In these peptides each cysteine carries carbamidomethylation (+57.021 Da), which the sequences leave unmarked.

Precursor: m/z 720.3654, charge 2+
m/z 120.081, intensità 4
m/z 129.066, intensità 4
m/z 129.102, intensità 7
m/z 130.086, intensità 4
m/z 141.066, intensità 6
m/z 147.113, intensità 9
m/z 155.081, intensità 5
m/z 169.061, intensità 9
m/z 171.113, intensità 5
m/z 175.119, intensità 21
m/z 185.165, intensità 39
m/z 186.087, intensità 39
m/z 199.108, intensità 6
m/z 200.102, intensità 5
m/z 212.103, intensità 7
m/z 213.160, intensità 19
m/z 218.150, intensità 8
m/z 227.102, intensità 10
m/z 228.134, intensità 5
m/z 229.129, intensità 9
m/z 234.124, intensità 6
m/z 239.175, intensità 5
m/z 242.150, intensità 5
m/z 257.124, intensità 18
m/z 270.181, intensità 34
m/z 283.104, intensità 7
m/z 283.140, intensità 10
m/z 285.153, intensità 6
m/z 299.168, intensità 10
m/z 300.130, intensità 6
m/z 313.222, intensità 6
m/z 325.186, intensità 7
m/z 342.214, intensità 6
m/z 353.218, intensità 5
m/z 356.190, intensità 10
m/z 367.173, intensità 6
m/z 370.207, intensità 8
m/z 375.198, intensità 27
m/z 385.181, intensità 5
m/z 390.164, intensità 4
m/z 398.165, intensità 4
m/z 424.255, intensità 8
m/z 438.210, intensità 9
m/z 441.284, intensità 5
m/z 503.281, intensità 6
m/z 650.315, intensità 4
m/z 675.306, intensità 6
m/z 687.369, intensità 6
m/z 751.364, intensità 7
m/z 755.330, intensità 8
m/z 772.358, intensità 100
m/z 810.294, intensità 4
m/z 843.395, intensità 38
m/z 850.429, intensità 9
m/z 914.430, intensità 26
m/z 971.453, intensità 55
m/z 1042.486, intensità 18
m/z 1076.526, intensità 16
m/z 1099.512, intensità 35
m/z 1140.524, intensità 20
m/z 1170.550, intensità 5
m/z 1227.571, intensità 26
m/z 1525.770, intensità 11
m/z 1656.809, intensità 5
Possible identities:
1. VLGAGAGAAPGQDAER: firm
Error: -0.1 ppm; Explained intensity: 66%; Backbone bonds with an ion: 11 of 15; Observed mass: 1438.716 Da; Residues whose order the peaks leave open: V1-L2, G11-D13, A14-E15
Peaks accounted for:
- internal GA, 129.066
- internal PG, 155.081
- internal LG, 171.113
- y1, 175.119
- a2, 185.165
- internal GQ, 186.087
- internal AGA, 200.102
- b2, 213.160
- internal LGA, 242.150
- internal GAGA, 257.124
- b3, 270.181
- internal PGQ, 283.140
- y3, 375.198
- internal PGQD, 398.165
- y6, 675.306
- y7-NH3, 755.330
- y7, 772.358
- y8, 843.395
- y9, 914.430
- y10, 971.453
- y11, 1042.486
- y12, 1099.512
- y13, 1170.550
- y14, 1227.571

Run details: Species listed for the study: Spodoptera frugiperda and Trichoplusia ni. The proteins were cleaved with trypsin. The peak lists were processed by MaxQuant, which moves fragments of known charge to their 1+ m/z.